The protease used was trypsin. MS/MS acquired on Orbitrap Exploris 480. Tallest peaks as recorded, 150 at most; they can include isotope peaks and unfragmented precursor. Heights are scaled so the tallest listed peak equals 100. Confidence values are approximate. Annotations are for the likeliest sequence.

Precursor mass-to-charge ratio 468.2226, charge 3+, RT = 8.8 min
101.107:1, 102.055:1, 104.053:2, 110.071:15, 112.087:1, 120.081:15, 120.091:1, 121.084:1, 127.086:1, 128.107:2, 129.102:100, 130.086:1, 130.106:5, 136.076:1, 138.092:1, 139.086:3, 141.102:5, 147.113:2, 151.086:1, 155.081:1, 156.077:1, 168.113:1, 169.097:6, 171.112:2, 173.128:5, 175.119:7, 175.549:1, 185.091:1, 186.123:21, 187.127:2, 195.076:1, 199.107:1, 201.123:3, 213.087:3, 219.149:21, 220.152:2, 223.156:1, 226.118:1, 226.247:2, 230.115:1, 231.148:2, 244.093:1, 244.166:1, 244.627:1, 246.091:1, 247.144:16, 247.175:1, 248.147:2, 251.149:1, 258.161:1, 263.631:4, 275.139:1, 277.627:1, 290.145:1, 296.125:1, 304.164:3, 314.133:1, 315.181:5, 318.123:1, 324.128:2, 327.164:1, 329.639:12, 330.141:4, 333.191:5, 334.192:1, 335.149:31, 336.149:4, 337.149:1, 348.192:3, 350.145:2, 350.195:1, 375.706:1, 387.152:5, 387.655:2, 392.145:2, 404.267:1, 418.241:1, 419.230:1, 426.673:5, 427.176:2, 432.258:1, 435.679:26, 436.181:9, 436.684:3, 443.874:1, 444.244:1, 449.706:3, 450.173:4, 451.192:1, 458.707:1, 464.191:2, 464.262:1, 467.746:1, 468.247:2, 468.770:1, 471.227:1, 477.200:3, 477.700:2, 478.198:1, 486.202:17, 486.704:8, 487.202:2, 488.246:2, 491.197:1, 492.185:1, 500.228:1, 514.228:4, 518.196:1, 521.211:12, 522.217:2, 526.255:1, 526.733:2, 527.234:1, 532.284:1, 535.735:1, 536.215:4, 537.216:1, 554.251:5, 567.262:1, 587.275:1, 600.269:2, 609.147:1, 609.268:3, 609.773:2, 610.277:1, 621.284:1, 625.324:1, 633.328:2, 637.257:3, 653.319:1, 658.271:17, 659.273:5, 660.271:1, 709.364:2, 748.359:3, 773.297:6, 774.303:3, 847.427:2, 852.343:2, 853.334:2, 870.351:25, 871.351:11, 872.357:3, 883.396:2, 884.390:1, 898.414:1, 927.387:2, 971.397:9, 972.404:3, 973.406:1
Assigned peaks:
175.119 → y1 +R
335.149 → y2 +C(+57.02)
450.173 → y3 +D
521.211 → y4 +A
658.271 → y5 +H
329.639 → y5^2
773.297 → y6 +D
387.152 → y6^2
870.351 → y7 +P
435.679 → y7^2
971.397 → y8 +T
486.202 → y8^2
535.735 → y9^2 +V
609.268 → y10^2 +F
186.123 → b2 +GK
333.191 → b3 +F
432.258 → b4 +V
318.123 → y2-NH3
852.343 → y7-H2O
426.673 → y7-H2O^2
477.200 → y8-H2O^2
526.733 → y9-H2O^2
600.269 → y10-H2O^2
168.113 → b2-H2O
169.097 → b2-NH3
315.181 → b3-H2O
404.267 → a4
171.112 → internal-TP-CO
173.128 → internal-VT-CO
185.091 → internal-PD-CO
199.107 → internal-TP
201.123 → internal-VT
213.087 → internal-PD
219.149 → internal-FV-CO
247.144 → internal-FV
296.125 → internal-TPD-H2O
314.133 → internal-TPD
324.128 → internal-DHA
348.192 → internal-FVT
350.145 → internal-PDH
451.192 → internal-TPDH
101.107 → imm(K)
110.071 → imm(H)
112.087 → imm(R-NH3)
120.081 → imm(F)
121.084 → imm(F) M+1
187.127 → b2 M+1
220.152 → internal-FV-CO M+1
248.147 → internal-FV M+1
330.141 → y5^2 M+1
334.192 → b3 M+1
336.149 → y2 M+1
387.655 → y6^2 M+1
427.176 → y7-H2O^2 M+1
436.181 → y7^2 M+1
436.684 → y7^2 M+2
477.700 → y8-H2O^2 M+1
478.198 → y8-H2O^2 M+2
486.704 → y8^2 M+1
487.202 → y8^2 M+2
522.217 → y4 M+1
527.234 → y9-H2O^2 M+1
609.773 → y10^2 M+1
610.277 → y10^2 M+2
659.273 → y5 M+1
660.271 → y5 M+2
774.303 → y6 M+1
871.351 → y7 M+1
872.357 → y7 M+2
972.404 → y8 M+1
973.406 → y8 M+2
Interpretation: GKFVTPDHADC(+57.02)R [very strong]
Mods: carbamidomethylation on C11 | Elemental formula: C59H91N19O19S | Bonds covered: 10 of 11 | Neutral mass: 1401.646 Da